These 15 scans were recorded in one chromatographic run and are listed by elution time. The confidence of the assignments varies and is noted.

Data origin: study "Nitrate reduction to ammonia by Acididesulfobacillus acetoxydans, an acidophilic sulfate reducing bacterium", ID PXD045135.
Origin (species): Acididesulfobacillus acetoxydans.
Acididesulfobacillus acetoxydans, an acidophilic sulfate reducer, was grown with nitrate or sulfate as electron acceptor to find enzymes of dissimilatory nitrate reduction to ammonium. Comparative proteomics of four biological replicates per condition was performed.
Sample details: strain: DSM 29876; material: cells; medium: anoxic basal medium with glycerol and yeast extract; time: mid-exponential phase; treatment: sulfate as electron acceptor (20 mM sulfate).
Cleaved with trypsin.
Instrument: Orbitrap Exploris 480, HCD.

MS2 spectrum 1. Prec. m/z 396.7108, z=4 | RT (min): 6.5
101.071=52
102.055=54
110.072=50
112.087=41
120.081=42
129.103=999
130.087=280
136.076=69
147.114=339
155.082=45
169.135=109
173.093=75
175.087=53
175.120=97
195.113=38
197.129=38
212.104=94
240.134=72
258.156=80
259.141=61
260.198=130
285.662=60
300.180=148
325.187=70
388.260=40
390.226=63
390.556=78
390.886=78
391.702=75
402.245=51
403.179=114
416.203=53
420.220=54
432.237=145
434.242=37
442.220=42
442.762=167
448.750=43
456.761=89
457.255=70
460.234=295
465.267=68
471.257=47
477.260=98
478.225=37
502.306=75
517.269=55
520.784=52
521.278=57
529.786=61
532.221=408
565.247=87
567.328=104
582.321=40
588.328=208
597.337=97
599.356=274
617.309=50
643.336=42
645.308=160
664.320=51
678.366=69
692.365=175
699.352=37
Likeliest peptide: AEVGAHVQKVSSTDR 0.90
PTMs: none
Formula: C65H110N22O24
Theoretical neutral mass: 1582.8063 Da
Species: Acididesulfobacillus acetoxydans
Peak identities: 101.071: immonium Q; 102.055: immonium E; 110.072: immonium H; 112.087: immonium R-NH3; 173.093: a_2; 175.120: y_1; 432.237: b_13+++; 478.225: y_4; 565.247: y_5; 664.320: y_6; 692.365: y_13++

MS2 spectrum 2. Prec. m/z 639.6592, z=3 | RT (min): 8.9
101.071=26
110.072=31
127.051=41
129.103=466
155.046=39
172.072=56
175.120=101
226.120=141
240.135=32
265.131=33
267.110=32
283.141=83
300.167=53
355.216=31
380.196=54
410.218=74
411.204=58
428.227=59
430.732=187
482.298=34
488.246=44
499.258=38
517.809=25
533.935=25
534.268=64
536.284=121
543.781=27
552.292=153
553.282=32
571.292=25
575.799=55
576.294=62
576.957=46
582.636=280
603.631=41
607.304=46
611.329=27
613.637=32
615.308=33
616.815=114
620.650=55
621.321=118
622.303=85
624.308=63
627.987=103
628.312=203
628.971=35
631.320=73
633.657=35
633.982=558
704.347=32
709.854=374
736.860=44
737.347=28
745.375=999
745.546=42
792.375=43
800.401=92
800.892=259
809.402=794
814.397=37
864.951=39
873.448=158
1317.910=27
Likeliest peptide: GNKQAWEKDRQMAQAR 0.99
PTMs: none
Formula: C79H129N29O25S
Theoretical neutral mass: 1915.9435 Da
Species: Acididesulfobacillus acetoxydans
Peak identities: 101.071: immonium Q; 155.046: b_2-NH3; 172.072: b_2; 175.120: y_1; 283.141: b_3-NH3; 300.167: b_3; 410.218: b_4-H2O; 411.204: b_4-NH3; 428.227: b_4; 430.732: y_7++; 488.246: y_8++; 499.258: b_5; 543.781: y_9-NH3++; 552.292: y_9++; 576.294: y_5; 582.636: y_14+++; 607.304: b_10++; 616.815: y_10++; 620.650: y_15+++; 633.657: parent-H2O+++; 633.982: parent-NH3+++; 704.347: y_6; 709.854: y_11++; 736.860: b_12++; 745.375: y_12++; 800.401: y_13-H2O++; 800.892: y_13-NH3++; 809.402: y_13++; 814.397: b_7; 873.448: y_14++

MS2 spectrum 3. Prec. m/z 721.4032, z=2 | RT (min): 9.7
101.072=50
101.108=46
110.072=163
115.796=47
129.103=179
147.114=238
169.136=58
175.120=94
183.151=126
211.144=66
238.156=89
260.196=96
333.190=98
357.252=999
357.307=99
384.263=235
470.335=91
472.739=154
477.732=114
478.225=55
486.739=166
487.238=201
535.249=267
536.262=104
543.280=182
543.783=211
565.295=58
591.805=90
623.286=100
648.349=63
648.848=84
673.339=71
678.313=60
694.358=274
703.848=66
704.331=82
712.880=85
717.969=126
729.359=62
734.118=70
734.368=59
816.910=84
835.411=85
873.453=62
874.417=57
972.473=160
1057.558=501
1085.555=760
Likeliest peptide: RVYGGQSSHIPLK 0.90
PTMs: none
Formula: C64H104N20O18
Theoretical neutral mass: 1440.7837 Da
Species: Acididesulfobacillus acetoxydans
Peak identities: 101.072: immonium Q; 101.108: immonium K; 110.072: immonium H; 129.103: y_1-H2O; 147.114: y_1; 183.151: internal-IP-CO; 211.144: internal-IP; 260.196: y_2; 357.252: y_3; 470.335: y_4; 477.732: b_9-H2O++; 478.225: b_9-NH3++; 486.739: b_9++; 487.238: b_9++ M+1; 543.280: b_10++; 543.783: b_10++ M+1; 591.805: b_11++; 648.349: b_12++; 648.848: b_12++ M+1; 712.880: parent-NH3++; 835.411: b_8; 972.473: b_9; 1057.558: a_10; 1085.555: b_10

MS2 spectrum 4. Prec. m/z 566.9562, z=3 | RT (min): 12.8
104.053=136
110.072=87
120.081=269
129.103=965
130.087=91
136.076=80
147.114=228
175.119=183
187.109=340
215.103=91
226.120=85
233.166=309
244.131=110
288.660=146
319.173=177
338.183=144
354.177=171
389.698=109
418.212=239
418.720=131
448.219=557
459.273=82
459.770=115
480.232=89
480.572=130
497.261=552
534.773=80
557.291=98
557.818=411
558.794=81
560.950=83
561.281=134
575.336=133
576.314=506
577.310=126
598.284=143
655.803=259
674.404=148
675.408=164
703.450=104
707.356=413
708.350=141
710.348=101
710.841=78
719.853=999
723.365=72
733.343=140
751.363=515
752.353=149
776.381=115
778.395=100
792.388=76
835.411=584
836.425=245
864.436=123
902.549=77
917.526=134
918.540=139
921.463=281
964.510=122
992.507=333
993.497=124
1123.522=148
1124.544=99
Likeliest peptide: VYRGMGSIGAMKEGSR 0.99
PTMs: none
Formula: C70H119N23O22S2
Theoretical neutral mass: 1697.8341 Da
Species: Acididesulfobacillus acetoxydans
Peak identities: 104.053: immonium M; 136.076: immonium Y; 175.119: y_1; 288.660: y_5++; 319.173: y_3; 354.177: y_6++; 389.698: y_7++; 418.212: y_8++; 448.219: y_4; 560.950: parent-H2O+++; 561.281: parent-NH3+++; 576.314: y_5; 707.356: y_6; 710.348: b_14-H2O++; 710.841: b_14-NH3++; 723.365: a_7; 733.343: b_7-H2O; 751.363: b_7; 778.395: y_7; 835.411: y_8; 864.436: b_8; 921.463: b_9; 964.510: a_10; 992.507: b_10; 1123.522: b_11

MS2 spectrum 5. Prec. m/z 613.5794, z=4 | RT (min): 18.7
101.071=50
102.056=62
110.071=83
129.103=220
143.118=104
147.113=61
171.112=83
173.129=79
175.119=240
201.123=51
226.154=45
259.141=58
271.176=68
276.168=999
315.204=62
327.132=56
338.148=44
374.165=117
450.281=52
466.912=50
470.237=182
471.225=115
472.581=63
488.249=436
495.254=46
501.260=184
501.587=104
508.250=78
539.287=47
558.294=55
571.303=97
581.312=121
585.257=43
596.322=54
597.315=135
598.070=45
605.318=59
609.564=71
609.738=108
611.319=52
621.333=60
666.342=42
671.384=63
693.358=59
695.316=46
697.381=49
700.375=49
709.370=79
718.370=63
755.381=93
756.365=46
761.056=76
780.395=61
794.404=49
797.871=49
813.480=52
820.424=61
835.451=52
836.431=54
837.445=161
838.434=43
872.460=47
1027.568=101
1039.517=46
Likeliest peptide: AVEHAIKGM[+15.9949]LPHNSLGAQMFRK 0.99
PTMs: oxidation on M9
Formula: C107H175N33O29S2
Theoretical neutral mass: 2450.2675 Da
Species: Acididesulfobacillus acetoxydans
Peak identities: 101.071: immonium Q; 102.056: immonium E; 110.071: immonium H; 129.103: y_1-H2O; 143.118: a_2; 147.113: y_1; 171.112: b_2; 338.148: internal-EHA; 450.281: y_3; 501.260: b_14+++; 508.250: b_5; 621.333: b_6; 693.358: y_12++; 709.370: y_5; 761.056: y_20+++; 836.431: b_16++; 837.445: y_7

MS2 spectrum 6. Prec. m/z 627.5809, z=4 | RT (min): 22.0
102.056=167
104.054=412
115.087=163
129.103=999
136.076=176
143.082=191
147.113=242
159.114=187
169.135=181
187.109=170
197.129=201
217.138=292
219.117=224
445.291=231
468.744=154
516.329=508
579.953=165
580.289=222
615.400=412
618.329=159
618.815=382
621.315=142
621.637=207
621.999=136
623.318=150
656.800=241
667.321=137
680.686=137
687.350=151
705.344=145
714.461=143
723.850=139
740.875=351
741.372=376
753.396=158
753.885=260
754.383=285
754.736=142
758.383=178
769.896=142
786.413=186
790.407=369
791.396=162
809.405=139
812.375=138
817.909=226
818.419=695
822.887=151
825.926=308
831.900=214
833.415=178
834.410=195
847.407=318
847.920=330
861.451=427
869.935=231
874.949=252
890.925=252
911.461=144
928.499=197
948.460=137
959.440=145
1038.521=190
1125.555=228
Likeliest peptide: M[+15.9949]VNIAM[+15.9949]HGHNPVLSEMVVAAARK 0.70 / MVNIAM[+15.9949]HGHNPVLSEM[+15.9949]VVAAARK 0.10 / M[+15.9949]VNIAMHGHNPVLSEM[+15.9949]VVAAARK 0.05
Species: Acididesulfobacillus acetoxydans
Peak identities (top candidate): 102.056: immonium E; 104.054: immonium M; 129.103: y_1-H2O; 147.113: y_1; 219.117: a_2; 445.291: y_4; 516.329: y_5; 615.400: y_6; 623.318: parent-NH3++++; 667.321: b_12++; 714.461: y_7; 723.850: b_13++; 754.383: y_21+++; 758.383: b_14-H2O++; 822.887: b_15-H2O++; 831.900: b_15++

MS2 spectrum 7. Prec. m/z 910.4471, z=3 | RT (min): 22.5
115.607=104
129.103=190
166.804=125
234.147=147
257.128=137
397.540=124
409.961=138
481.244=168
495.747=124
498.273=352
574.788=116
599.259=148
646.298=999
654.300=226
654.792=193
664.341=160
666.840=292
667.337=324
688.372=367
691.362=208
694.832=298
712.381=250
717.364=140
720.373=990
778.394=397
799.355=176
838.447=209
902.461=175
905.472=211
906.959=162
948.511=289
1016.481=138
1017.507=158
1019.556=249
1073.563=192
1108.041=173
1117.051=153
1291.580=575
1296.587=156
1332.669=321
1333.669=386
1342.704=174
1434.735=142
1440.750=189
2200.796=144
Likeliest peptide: AAAGQVPTAAEEAETPSEAGISGETGISK 0.90
PTMs: none
Formula: C113H185N31O47
Theoretical neutral mass: 2728.3039 Da
Species: Acididesulfobacillus acetoxydans
Peak identities: 129.103: y_1-H2O; 234.147: y_2; 257.128: internal-AGQ; 481.244: b_6-NH3; 498.273: b_6; 574.788: y_12++; 666.840: y_14++; 667.337: y_14++ M+1; 691.362: y_7; 717.364: y_15++; 778.394: y_8; 838.447: b_10; 948.511: y_10; 1019.556: y_11; 1108.041: y_23-NH3++; 1296.587: b_14; 1332.669: y_14; 1333.669: y_14 M+1

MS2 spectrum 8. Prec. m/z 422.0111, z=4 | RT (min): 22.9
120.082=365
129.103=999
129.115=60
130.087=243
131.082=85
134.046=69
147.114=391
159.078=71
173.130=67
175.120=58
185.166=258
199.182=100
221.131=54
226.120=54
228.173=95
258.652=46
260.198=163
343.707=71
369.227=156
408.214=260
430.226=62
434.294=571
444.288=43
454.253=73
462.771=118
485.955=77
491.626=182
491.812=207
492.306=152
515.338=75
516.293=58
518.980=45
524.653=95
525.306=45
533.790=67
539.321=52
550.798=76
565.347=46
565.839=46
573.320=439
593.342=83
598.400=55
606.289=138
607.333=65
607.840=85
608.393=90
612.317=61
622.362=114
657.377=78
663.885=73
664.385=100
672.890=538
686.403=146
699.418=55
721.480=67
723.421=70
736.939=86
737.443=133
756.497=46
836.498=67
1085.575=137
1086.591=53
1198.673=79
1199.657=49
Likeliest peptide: LVKTNFDLRPAGIIK 0.99
PTMs: none
Formula: C78H133N21O20
Theoretical neutral mass: 1684.0036 Da
Species: Acididesulfobacillus acetoxydans
Peak identities: 120.082: immonium F; 129.103: y_1-H2O; 129.115: immonium R; 130.087: y_1-NH3; 147.114: y_1; 185.166: a_2; 226.120: internal-PAG; 228.173: internal-VK; 260.198: y_2; 434.294: y_8++; 491.626: y_13+++; 491.812: y_9++; 524.653: y_14+++; 539.321: b_5-NH3; 565.347: y_10++; 598.400: y_6; 622.362: y_11++; 663.885: y_12-H2O++; 664.385: y_12-NH3++; 672.890: y_12++; 686.403: b_6-NH3; 736.939: y_13++; 737.443: y_13++ M+1

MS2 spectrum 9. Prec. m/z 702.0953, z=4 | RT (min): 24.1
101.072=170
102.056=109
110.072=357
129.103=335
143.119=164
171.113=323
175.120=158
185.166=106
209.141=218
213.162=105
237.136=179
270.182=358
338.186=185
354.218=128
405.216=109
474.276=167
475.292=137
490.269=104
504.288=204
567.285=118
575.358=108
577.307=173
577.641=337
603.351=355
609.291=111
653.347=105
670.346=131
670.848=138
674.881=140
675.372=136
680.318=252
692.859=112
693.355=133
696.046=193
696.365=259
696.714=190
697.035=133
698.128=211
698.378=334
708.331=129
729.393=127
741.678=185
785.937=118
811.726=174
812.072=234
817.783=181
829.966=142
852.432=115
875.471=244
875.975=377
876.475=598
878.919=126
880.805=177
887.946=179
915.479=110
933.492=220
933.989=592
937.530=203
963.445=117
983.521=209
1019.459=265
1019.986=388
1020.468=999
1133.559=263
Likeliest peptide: GGPGLGSIQPGQSDYFQAVKGGGHGDYR 0.60 / none of these 0.40
Peak identities: 101.072: immonium Q; 110.072: immonium H; 175.120: y_1; 338.186: y_2; 680.318: y_19+++; 696.365: y_13++; 878.919: y_16++; 1019.986: y_19++

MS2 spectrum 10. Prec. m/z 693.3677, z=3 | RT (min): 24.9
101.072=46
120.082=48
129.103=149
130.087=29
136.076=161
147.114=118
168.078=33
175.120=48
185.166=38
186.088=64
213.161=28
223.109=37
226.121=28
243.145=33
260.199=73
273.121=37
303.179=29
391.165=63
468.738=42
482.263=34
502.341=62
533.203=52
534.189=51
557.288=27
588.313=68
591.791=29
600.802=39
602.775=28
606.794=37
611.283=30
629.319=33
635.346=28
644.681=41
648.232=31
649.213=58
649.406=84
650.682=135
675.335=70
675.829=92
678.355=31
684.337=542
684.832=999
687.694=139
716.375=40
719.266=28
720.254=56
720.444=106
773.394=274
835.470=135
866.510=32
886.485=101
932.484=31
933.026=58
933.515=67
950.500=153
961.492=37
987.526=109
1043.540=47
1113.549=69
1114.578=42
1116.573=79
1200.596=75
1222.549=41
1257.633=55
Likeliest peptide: unknown

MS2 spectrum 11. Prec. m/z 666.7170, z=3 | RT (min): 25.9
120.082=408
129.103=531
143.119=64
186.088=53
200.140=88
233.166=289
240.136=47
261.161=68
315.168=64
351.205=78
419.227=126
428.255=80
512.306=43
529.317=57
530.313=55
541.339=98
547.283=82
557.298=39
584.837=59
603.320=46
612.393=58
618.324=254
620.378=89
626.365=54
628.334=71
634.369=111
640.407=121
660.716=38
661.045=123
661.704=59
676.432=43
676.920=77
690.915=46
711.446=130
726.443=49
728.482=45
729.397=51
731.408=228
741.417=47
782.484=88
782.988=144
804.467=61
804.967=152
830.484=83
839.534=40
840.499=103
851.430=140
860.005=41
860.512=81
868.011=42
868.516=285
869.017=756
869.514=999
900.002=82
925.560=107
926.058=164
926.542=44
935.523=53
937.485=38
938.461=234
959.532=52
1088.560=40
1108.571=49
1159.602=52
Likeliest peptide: KADIIVAKAEEVIAQKGQS 0.99
PTMs: none
Formula: C87H152N24O29
Theoretical neutral mass: 1997.1157 Da
Species: Acididesulfobacillus acetoxydans
Peak identities: 200.140: b_2; 315.168: b_3; 419.227: y_4; 428.255: b_4; 541.339: b_5; 547.283: y_5; 584.837: b_11++; 618.324: y_6; 634.369: b_12++; 640.407: b_6; 660.716: parent-H2O+++; 661.045: parent-NH3+++; 690.915: b_13++; 711.446: b_7; 726.443: b_14++; 729.397: y_14++; 731.408: y_7; 830.484: y_8; 839.534: b_8; 900.002: y_17++; 935.523: y_18++; 959.532: y_9; 1088.560: y_10; 1159.602: y_11

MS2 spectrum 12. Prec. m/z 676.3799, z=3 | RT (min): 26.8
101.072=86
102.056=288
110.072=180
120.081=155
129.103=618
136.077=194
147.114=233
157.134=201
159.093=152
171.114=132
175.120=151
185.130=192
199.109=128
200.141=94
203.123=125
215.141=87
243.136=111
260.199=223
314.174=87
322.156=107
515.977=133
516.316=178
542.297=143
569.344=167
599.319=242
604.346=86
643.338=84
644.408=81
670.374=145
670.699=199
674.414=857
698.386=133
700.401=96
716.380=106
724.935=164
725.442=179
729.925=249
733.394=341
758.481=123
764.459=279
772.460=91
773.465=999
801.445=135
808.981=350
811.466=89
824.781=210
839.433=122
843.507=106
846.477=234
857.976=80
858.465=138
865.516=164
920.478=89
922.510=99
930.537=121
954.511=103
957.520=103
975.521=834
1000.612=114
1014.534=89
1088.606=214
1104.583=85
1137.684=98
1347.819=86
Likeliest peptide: QRIINEAETEAQKIVER 0.90
PTMs: none
Formula: C85H147N27O30
Theoretical neutral mass: 2026.0807 Da
Species: Acididesulfobacillus acetoxydans
Peak identities: 101.072: a_1; 102.056: immonium E; 175.120: y_1; 516.316: y_4; 644.408: y_5; 670.374: parent-H2O+++; 670.699: parent-NH3+++; 772.460: y_6; 843.507: y_7; 954.511: b_8
Looks chimeric with: KIFSQELEIAPTPLHNKGTVLQLK/4 at m/z 676.89, with 147.114: y_1; 260.199: y_2; 604.346: b_5; 733.394: b_6; 758.481: y_7; 846.477: b_7; 975.521: b_8; 1000.612: y_9; 1088.606: b_9; 1137.684: y_10; 1347.819: y_12

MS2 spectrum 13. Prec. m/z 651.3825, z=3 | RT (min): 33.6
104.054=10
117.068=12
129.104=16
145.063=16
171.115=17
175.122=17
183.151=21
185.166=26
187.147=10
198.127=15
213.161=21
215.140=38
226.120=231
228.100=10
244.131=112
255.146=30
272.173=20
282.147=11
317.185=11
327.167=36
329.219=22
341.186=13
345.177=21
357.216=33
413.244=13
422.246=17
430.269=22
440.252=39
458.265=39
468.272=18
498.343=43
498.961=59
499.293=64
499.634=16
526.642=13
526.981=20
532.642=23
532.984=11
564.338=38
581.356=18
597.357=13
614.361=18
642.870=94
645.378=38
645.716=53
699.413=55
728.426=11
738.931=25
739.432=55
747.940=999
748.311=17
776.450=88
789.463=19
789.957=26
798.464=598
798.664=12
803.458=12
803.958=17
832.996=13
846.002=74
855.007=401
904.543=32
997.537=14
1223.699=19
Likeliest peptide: GSVLTPLGTLRETELLPR 0.99
PTMs: none
Formula: C86H150N24O27
Theoretical neutral mass: 1951.1102 Da
Species: Acididesulfobacillus acetoxydans
Peak identities: 117.068: a_2; 145.063: b_2; 171.115: internal-LG; 175.122: y_1; 185.166: internal-VL-CO; 187.147: internal-LT-CO; 213.161: internal-VL; 215.140: internal-LT; 226.120: b_3-H2O; 244.131: b_3; 255.146: y_2-NH3; 272.173: y_2; 329.219: a_4; 357.216: b_4; 430.269: a_5; 440.252: b_5-H2O; 458.265: b_5; 498.343: y_4; 614.361: y_10++; 642.870: y_11++; 645.378: parent-H2O+++; 645.716: parent-H2O+++ M+1; 699.413: y_12++; 738.931: y_13-H2O++; 739.432: y_13-NH3++; 747.940: y_13++; 789.463: y_14-H2O++; 789.957: y_14-NH3++; 798.464: y_14++; 846.002: y_15-H2O++; 855.007: y_15++; 904.543: y_16++

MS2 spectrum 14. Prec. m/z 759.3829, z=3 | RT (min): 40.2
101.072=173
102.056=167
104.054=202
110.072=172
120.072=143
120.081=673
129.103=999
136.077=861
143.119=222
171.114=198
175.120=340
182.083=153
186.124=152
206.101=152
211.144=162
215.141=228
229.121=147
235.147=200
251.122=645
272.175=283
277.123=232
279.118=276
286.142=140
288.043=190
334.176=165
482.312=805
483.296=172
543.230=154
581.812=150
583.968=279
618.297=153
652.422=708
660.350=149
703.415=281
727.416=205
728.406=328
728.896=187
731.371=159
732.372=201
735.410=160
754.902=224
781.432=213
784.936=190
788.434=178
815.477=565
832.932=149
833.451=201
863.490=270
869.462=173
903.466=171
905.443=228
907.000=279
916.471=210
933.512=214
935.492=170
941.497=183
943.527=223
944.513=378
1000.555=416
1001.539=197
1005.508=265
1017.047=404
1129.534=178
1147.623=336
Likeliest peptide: MFEYMGKELFGQYGLPIPR 0.99
PTMs: none
Formula: C107H158N24O27S2
Theoretical neutral mass: 2275.1170 Da
Species: Acididesulfobacillus acetoxydans
Peak identities: 101.072: immonium Q; 102.056: immonium E; 104.054: immonium M; 120.081: immonium F; 136.077: immonium Y; 175.120: y_1; 251.122: a_2; 272.175: y_2; 279.118: b_2; 334.176: internal-YGL; 482.312: y_4; 652.422: y_6; 815.477: y_7; 943.527: y_8; 1000.555: y_9; 1129.534: b_9; 1147.623: y_10

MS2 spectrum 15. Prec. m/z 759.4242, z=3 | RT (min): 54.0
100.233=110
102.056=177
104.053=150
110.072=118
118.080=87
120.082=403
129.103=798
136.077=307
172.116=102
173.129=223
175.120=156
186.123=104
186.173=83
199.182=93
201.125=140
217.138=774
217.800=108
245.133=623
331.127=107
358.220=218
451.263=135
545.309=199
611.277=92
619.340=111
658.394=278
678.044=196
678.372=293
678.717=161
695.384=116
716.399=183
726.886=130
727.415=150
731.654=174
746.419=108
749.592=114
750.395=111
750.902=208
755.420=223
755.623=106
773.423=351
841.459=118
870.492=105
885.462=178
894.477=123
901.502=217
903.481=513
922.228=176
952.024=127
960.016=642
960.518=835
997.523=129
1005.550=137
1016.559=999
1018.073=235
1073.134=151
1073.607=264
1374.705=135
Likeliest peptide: MIIIGERINGMFKDIGEALR 0.90
PTMs: none
Formula: C100H170N28O28S2
Theoretical neutral mass: 2275.2181 Da
Species: Acididesulfobacillus acetoxydans
Peak identities: 102.056: immonium E; 104.053: immonium M; 120.082: immonium F; 175.120: y_1; 217.138: a_2; 245.133: b_2; 358.220: b_3; 451.263: y_8++; 545.309: y_5; 658.394: y_6; 678.044: y_18+++; 755.420: y_7-H2O; 773.423: y_7; 894.477: y_16-H2O++; 901.502: y_8; 903.481: y_16++; 960.016: y_17++; 960.518: y_17++ M+1; 1016.559: y_18++